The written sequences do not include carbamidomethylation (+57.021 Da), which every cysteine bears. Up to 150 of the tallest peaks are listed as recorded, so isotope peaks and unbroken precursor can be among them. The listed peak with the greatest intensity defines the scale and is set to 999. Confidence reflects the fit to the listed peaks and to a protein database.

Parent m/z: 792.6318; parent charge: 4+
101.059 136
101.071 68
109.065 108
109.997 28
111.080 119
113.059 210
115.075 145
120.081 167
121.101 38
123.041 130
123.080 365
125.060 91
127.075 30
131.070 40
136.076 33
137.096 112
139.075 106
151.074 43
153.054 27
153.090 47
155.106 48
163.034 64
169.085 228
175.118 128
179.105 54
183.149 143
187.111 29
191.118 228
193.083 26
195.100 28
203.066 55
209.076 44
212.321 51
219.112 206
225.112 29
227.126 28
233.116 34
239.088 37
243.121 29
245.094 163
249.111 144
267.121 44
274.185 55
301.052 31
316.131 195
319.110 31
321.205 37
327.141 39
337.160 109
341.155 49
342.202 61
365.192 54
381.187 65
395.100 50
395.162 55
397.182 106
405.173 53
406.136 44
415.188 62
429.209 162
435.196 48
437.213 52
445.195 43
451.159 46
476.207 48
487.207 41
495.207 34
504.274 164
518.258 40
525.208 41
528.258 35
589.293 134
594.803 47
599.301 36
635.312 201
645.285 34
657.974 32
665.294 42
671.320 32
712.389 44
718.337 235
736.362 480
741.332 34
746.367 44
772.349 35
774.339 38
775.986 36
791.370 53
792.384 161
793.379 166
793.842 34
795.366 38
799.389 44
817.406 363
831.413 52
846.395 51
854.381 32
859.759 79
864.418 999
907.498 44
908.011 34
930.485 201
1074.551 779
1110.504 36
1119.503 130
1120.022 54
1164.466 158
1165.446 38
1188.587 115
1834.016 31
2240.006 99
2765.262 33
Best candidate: AFADALEVIPM[Oxidation]ALSENSGM[Oxidation]NPIQTMTEVR (very strong)
Chemical formula: C134H219N35O47S3
Monoisotopic mass: 3166.4985 Da
Ion assignments: [(175.12, "y1"), (274.19, "y2"), (504.27, "y4"), (635.31, "y5"), (736.36, "y6"), (864.42, "y7"), (1074.55, "y9"), (1188.59, "y10"), (594.80, "y10 2+"), (1119.50, "y20 2+"), (219.11, "b2"), (405.17, "b4"), (476.21, "b5"), (589.29, "b6"), (718.34, "b7"), (817.41, "b8"), (930.49, "b9"), (2765.26, "b26"), (1110.50, "y20-H2O 2+"), (799.39, "b8-H2O"), (191.12, "a2"), (245.09, "internal PM[Oxidation]"), (316.13, "internal PM[Oxidation]A"), (342.20, "internal LEV"), (406.14, "internal NSGM[Oxidation]"), (645.29, "internal PM[Oxidation]ALSE"), (101.07, "imm. Q"), (120.08, "imm. F")]

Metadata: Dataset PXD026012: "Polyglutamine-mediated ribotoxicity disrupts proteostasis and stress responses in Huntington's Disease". Species listed for the study: Homo sapiens and Mus musculus. Sample conditions: method: HCD, Orbitrap MS/MS peak list (MaxQuant). Digest: trypsin. The software merged each recognised isotope cluster into one peak at charge 1.